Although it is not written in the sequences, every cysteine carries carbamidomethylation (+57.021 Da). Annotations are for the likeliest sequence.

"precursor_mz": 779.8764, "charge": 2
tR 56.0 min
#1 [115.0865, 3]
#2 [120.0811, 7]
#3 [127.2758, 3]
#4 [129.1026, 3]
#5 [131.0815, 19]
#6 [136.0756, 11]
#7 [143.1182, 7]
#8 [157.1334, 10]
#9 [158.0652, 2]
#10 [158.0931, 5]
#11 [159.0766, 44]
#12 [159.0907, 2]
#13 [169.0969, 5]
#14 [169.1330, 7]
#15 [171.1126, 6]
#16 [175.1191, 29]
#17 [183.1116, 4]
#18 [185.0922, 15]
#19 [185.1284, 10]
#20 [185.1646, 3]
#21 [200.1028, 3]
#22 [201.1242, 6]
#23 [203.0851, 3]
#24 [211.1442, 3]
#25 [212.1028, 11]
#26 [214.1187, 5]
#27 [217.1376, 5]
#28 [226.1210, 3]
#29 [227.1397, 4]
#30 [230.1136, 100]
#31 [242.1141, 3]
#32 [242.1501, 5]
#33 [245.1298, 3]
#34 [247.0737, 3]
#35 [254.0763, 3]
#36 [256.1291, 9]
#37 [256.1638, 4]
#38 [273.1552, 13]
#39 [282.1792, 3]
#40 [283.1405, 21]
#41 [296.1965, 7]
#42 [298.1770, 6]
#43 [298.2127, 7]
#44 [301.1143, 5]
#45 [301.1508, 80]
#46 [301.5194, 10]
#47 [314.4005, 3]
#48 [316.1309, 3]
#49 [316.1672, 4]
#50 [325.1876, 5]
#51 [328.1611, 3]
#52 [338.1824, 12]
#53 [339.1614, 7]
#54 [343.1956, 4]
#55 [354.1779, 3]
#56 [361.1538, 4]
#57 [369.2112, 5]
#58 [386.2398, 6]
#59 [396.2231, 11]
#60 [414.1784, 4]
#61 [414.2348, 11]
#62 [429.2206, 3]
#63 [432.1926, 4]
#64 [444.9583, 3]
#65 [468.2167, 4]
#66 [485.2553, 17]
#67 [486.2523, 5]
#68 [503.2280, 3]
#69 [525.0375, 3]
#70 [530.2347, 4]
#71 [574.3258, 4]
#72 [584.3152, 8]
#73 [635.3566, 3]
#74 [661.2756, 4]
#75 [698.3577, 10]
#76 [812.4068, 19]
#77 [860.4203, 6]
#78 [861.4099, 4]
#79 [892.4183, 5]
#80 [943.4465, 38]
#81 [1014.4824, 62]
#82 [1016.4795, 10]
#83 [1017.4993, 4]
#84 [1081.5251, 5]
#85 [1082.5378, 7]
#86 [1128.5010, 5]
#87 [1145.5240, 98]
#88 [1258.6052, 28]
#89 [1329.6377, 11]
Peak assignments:
y1: 175.1191
y2: 338.1824
y3: 485.2553
y4: 584.3152
y5: 698.3577
y6: 812.4068
y7: 943.4465
y8: 1014.4824
y9: 1145.5240
y10: 1258.6052
y11: 1329.6377
b2: 159.0766
b3: 230.1136
b4: 301.1508
b5: 414.2348
y1-17: 158.0931
y9-17: 1128.5010
b3-18: 212.1028
b4-18: 283.1405
b5-18: 396.2231
a2: 131.0815
a4: 273.1552
a5: 386.2398
AI-28 internal: 157.1334
AI internal: 185.1284
MA internal: 203.0851
NV internal: 214.1187
IM-28 internal: 217.1376
IM internal: 245.1298
AAI internal: 256.1638
AIM internal: 316.1672
NNV internal: 328.1611
immonium F: 120.0811
immonium Y: 136.0756
Candidate: SAAAIMAMNNVFYR, probability 90%
Elemental formula: C68H107N19O19S2 | Share of listed intensity explained: 74% | Cleavages seen: 12 of 13 | Protein's organism: Streptomyces peucetius | Observed mass: 1557.738 Da | Residues whose order the peaks leave open: S1-A2

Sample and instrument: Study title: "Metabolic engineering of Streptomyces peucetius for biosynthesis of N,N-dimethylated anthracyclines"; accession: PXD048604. Species of origin: Streptomyces peucetius subsp. caesius. Proteins were cut into peptides with trypsin. Which instrument and fragmentation? Q Exactive HF and HCD.